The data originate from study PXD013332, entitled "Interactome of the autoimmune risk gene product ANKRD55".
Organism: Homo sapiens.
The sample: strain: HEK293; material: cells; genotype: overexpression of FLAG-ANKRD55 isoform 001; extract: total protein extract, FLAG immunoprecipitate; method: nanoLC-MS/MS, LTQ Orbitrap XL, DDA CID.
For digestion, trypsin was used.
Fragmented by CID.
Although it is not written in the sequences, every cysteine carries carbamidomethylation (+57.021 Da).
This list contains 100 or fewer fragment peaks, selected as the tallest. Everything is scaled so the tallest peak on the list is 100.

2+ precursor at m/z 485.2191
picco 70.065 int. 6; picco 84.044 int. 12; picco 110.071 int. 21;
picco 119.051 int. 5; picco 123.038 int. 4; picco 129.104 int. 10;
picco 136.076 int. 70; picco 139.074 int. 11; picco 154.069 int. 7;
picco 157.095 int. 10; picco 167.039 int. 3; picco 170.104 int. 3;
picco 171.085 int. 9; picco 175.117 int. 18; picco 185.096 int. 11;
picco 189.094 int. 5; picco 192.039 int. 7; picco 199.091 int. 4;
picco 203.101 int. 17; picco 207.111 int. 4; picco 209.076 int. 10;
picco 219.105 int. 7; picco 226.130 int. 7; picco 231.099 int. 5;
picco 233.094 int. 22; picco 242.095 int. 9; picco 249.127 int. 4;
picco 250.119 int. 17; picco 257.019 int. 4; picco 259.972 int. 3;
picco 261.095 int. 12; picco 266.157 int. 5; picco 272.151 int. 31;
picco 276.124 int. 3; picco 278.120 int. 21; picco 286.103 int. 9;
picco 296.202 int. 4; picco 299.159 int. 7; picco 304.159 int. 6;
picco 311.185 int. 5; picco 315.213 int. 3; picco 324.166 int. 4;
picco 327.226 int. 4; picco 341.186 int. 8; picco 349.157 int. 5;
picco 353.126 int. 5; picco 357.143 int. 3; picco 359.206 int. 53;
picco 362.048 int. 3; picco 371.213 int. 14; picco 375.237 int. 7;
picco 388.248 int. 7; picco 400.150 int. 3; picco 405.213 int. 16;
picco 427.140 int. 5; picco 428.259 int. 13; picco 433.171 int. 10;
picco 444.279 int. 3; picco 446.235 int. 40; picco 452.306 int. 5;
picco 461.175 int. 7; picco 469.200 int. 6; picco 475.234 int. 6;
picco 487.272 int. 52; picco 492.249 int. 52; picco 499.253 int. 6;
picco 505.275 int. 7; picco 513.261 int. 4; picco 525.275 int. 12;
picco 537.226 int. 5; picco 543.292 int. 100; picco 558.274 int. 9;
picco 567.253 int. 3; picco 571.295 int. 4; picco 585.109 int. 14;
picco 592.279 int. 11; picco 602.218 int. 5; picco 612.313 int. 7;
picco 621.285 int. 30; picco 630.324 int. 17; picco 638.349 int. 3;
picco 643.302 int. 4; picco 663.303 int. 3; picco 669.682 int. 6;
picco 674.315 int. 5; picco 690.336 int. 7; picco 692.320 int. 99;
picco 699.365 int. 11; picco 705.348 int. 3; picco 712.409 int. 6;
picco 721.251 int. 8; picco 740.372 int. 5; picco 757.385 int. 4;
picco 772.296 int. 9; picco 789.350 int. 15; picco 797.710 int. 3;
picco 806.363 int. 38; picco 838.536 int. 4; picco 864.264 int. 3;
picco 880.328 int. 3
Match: YNAESTER
Chance of being right: 99%
Explained intensity: 32%
Protein match: Presenilin-1 (PSEN1, P49768)
Precursor neutral mass: 968.424 Da
Residues whose order the peaks leave open: none
Annotated peaks:
ion	m/z
y6	692.320
imm Y	136.076
y4	492.249
y7	806.363
y5	621.285
y1	175.117
a2	250.119
y3	405.213
y7-NH3	789.350
imm E-H2O	84.044
b4-NH3	461.175
y2	304.159
b3	349.157
y6-H2O	674.315